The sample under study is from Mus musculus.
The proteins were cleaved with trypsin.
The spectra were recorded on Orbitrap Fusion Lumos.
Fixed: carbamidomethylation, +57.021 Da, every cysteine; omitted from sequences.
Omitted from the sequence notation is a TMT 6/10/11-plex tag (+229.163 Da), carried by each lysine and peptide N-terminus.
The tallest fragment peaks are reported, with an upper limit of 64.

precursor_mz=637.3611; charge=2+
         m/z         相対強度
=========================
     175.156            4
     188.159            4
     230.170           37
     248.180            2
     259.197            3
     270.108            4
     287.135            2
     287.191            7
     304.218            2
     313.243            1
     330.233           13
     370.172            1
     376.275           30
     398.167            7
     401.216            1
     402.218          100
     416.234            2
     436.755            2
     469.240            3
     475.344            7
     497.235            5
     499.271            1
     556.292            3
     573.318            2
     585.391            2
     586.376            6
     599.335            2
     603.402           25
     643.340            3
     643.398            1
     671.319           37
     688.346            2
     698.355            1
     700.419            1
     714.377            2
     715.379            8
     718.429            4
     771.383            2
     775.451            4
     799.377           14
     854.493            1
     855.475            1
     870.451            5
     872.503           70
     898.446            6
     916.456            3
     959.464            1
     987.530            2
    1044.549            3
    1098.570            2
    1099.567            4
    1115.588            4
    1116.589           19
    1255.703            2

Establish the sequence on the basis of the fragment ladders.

The precursor appears at m/z 637.3611 with charge 2+; its neutral mass is 1272.708 Da.

y ions in order from the C-terminus, measured from water plus a proton (19.018):
y1 376.275: +357.257 = K(+229.16)
y2 475.344: +99.069 = V
y3 603.402: +128.058 = Q
y4 718.429: +115.027 = D
y5 775.451: +57.022 = G
y6 872.503: +97.052 = P
y7 987.530: +115.027 = D
From the last y ion to the whole peptide (MH+): 286.18 = G with the terminal +229.16

b ions read from the N-terminal end; the starting point is a proton (1.007):
b1 287.191: +286.184 = G with the terminal +229.16
b2 402.218: +115.027 = D
b3 499.271: +97.053 = P
b4 556.292: +57.021 = G
b5 671.319: +115.027 = D
b6 799.377: +128.058 = Q
b7 898.446: +99.069 = V
Step from the last b ion to MH+ less water: 357.26 = K(+229.16)

The peptide comes out as GDPGDQVK, calculated mass 1272.708 Da.

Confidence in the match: firm, 99%
Peak labels:
b2 402.22
y6 872.50
whole tag 230.17
b5 671.32
y1 376.28
y3 603.40
b6 799.38
y2 475.34
b1 287.19
internal-PGDQ 398.17
y3-17 586.38
b7 898.45
internal-PGDQV 497.24
a7 870.45
y5 775.45
internal-DPG 270.11
y4 718.43
a1 259.20
b4 556.29
y6^2 436.76
a6 771.38
y3-18 585.39
y7 987.53
y6-18 854.49
b3 499.27
y4-18 700.42
y6-17 855.48